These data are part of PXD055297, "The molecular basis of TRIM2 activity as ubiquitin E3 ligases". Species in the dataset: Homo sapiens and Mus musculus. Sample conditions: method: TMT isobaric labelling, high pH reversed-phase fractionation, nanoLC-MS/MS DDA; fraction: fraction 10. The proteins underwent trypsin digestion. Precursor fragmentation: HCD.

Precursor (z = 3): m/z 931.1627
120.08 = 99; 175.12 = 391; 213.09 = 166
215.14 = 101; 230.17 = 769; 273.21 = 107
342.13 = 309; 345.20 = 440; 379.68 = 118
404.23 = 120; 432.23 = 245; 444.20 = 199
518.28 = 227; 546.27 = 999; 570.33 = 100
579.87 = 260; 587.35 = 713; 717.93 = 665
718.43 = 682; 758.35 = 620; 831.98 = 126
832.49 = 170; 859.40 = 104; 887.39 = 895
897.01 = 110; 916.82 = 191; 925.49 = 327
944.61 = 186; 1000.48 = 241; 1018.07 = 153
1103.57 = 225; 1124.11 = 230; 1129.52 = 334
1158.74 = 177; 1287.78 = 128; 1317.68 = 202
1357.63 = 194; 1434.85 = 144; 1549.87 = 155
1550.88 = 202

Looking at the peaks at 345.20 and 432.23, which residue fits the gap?
The gap is 87.03, which matches serine (S), residue mass 87.03.

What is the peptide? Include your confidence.
1) (tmt)-DSNPDEIEIDFETLK(tmt)PTTLR: 99%

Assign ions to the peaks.
120.08 immonium F
175.12 y1
213.09 internal-PD
215.14 internal-TL
230.17 tag ion
342.13 internal-PDE
345.20 b1
404.23 a2
432.23 b2
518.28 a3
546.27 b3
570.33 y5-NH3
579.87 y8^2
587.35 y5
717.93 y10^2
718.43 y10^2 isotope
758.35 b5
831.98 y12^2
832.49 y12^2 isotope
859.40 a6
887.39 b6
925.49 parent-NH3^3
944.61 y6
1000.48 b7
1129.52 b8
1158.74 y8
1287.78 y9
1357.63 b10
1434.85 y10
1549.87 y11
1550.88 y11 isotope